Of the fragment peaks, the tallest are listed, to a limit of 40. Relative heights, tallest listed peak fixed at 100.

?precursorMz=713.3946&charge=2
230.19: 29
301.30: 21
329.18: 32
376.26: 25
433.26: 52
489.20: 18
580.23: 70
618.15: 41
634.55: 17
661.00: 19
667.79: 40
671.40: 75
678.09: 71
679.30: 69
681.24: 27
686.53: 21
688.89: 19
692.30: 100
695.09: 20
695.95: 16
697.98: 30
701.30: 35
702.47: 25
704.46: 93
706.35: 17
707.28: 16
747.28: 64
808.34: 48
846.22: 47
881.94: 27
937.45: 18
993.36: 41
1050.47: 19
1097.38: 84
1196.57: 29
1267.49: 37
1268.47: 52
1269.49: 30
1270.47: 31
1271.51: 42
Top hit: (tmt)-VC(cam)EEVFGK(tmt) 99%
PTMs: a TMT 6/10/11-plex tag on the N-terminus, carbamidomethylation on C2 and a TMT 6/10/11-plex tag on K8
Elemental formula: C58[13C]8H106N12[15N]2O18S
Explained intensity: 46%
Taxon: Mus musculus
Precursor neutral mass: 1424.775 Da
Matched peaks: 376.26: y1, 433.26: y2, 580.23: y3, 679.30: y4, 808.34: y5, 937.45: y6, 1097.38: y7, 329.18: b1, 489.20: b2, 618.15: b3, 747.28: b4, 846.22: b5, 993.36: b6, 1050.47: b7, 704.46: prec-H2O(2+)

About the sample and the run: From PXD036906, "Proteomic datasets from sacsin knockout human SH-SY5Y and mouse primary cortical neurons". The sample was sourced from Mus musculus. The digest was prepared with trypsin. These are CID spectra. Fragments were measured at unit resolution, so match them within 0.5 m/z.